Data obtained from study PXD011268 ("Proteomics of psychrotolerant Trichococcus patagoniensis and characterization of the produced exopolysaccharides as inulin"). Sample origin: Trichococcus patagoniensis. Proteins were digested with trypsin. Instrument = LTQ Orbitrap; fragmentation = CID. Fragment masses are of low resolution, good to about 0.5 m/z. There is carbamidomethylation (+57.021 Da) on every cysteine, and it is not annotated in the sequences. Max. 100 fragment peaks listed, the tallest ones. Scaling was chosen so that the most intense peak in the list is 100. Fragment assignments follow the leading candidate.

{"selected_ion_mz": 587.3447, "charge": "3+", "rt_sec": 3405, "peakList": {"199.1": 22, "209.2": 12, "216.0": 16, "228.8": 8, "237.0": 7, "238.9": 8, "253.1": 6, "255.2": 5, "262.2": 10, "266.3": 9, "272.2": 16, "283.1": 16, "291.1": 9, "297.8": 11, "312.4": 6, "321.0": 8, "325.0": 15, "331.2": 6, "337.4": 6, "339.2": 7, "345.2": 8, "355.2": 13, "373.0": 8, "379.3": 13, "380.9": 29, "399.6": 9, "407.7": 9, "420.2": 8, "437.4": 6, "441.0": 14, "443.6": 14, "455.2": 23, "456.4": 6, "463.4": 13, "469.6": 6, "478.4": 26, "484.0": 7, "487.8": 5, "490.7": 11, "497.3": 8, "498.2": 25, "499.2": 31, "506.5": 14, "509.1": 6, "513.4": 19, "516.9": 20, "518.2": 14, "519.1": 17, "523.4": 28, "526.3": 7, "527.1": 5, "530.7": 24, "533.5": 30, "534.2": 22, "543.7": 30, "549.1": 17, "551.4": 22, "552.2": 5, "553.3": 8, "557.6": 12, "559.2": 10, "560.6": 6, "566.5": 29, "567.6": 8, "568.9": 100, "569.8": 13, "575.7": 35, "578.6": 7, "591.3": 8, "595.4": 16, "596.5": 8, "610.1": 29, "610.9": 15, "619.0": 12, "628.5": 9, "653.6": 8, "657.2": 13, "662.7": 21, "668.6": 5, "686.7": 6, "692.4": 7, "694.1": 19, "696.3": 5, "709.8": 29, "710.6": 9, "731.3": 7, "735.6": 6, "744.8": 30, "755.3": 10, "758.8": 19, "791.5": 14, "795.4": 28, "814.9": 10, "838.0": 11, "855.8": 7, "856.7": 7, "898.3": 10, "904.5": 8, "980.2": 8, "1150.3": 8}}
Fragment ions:
| m/z | ion |
|---|---|
| 523.4 | y4 |
| 610.1 | y5 +S |
| 533.5 | y9^2 |
| 744.8 | y13^2 |
| 795.4 | y14^2 +T |
| 272.2 | b3 +AVT |
| 595.4 | b6 +PIL |
| 791.5 | b8 +VP |
| 904.5 | b9 +L |
| 526.3 | b10^2 +F |
| 575.7 | b11^2 +V |
| 596.5 | b6+i |
Sequences that fit:
- AVTPILVPLFVSSFNR (confidence 99%)
PTMs: none
Elemental formula: C84H134N20O21
Monoisotopic mass: 1759.0032 Da
Explained intensity: 18%
Bond coverage: 9 of 15
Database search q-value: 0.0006
Residues whose order the peaks leave open: A1-V2, P4-L6, S13-R16